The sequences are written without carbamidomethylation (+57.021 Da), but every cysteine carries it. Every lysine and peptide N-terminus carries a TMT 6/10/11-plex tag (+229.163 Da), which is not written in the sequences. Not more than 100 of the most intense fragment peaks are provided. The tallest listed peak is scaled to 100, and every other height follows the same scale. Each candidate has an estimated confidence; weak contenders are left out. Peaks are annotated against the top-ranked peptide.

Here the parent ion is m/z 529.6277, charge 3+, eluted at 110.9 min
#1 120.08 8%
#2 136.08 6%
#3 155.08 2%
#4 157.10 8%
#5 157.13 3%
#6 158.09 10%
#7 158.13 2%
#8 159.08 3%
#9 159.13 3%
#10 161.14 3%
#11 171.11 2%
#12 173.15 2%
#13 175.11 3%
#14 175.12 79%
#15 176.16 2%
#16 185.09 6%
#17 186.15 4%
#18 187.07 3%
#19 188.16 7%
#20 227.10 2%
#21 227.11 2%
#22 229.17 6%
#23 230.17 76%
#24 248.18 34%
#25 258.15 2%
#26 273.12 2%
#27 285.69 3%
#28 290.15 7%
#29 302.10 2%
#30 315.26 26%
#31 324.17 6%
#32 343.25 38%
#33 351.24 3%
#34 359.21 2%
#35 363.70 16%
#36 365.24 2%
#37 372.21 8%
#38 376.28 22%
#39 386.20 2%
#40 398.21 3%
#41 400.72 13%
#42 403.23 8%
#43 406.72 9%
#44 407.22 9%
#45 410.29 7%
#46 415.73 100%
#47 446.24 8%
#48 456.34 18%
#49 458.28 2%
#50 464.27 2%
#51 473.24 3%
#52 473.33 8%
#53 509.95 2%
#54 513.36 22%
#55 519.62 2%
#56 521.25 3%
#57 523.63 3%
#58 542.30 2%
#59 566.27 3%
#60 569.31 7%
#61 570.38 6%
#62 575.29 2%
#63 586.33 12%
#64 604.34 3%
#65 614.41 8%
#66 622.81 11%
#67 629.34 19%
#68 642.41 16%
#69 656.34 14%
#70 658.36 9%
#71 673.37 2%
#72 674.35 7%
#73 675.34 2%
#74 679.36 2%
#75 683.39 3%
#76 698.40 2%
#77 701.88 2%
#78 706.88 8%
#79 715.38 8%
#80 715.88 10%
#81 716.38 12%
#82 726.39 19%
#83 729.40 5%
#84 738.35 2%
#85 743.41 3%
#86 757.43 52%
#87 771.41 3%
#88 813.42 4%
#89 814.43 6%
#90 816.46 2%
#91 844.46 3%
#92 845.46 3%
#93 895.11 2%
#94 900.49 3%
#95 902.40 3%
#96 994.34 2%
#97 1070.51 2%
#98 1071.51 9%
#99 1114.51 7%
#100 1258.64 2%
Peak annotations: 175.12 (y1); 290.15 (y2); 403.23 (y3); 743.41 (y6); 372.21 (y6 2+); 415.73 (y7 2+); 473.24 (y8 2+); 566.27 (y10 2+); 622.81 (y11 2+); 343.25 (b1); 456.34 (b2); 513.36 (b3); 642.41 (b4); 757.43 (b5); 844.46 (b6); 706.88 (b11 2+); 158.09 (y1-NH3); 273.12 (y2-NH3); 386.20 (y3-NH3); 542.30 (y4-NH3); 629.34 (y5-NH3); 726.39 (y6-NH3); 363.70 (y6-NH3 2+); 813.42 (y7-NH3); 406.72 (y7-H2O 2+); 407.22 (y7-NH3 2+); 1114.51 (y10-NH3); 315.26 (a1); 614.41 (a4); 816.46 (a6); 523.63 (precursor-H2O 3+); 157.10 (internal SP-CO); 159.08 (internal GE-CO); 171.11 (internal IG); 185.09 (internal SP); 187.07 (internal GE); 302.10 (internal GED); 569.31 (internal PSRLD); 230.17 (whole tag)
Best hit: IIGEDSPSRLDR, probability 99%
Calculated mass: 1585.8627 Da
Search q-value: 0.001
Taxon: Homo sapiens
Measured neutral mass: 1585.861 Da

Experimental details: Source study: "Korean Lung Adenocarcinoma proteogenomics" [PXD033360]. Species sampled: Homo sapiens. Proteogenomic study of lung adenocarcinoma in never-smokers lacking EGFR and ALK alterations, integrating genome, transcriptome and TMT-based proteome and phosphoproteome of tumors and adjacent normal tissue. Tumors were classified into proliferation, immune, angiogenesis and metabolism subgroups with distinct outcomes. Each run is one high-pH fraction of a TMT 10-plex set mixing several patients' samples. Recorded for this sample: material: lung tissue; clinical group: never-smoker lung adenocarcinoma without EGFR or ALK alteration; extract: tryptic peptides, high-pH reversed-phase fraction, global proteome; fraction: 9. Digestion enzyme: trypsin. The instrument was Q Exactive, and the fragmentation method was HCD.